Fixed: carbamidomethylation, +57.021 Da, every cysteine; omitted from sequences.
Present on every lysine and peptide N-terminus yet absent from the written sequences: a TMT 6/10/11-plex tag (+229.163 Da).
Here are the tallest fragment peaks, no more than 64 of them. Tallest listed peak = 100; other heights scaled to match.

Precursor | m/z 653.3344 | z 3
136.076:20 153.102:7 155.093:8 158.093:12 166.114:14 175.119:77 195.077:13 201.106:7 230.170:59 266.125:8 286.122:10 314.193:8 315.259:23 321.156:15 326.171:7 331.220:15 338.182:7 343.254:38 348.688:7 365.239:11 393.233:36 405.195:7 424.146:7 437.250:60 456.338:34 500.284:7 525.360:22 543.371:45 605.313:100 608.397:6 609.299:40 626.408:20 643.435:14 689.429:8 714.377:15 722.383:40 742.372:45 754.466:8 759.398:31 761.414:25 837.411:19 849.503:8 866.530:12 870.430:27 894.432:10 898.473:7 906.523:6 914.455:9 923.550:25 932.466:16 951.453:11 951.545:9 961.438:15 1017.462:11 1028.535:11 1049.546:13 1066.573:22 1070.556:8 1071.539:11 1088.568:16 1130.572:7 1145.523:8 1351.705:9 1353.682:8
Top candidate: YPDHQPMGFPLDRR (prob. 90%)
Monoisotopic mass: 1956.9831 Da | Precursor mass error: -0.9 ppm | Share of listed intensity explained: 40% | Bond coverage: 6 of 13 | Order not shown by the fragments: P2-D3, P6-D12
Ions assigned:
imm Y 136.076
y1-NH3 158.093
y2^2 166.114
y1 175.119
intact tag 230.170
int(PMG) 286.122
y2-NH3 314.193
int(PLD) 326.171
y2 331.220
a1 365.239
b1 393.233
b3 605.313
a4 714.377
b4 742.372
b5 870.430
y9-H2O 1070.556
y9-NH3 1071.539
y9 1088.568
y11 1353.682

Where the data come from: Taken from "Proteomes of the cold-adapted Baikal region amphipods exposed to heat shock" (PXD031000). Peptides were produced with trypsin as the protease. Mass spectrometer used: Q Exactive. Note that fragments of known charge are reported as if singly charged.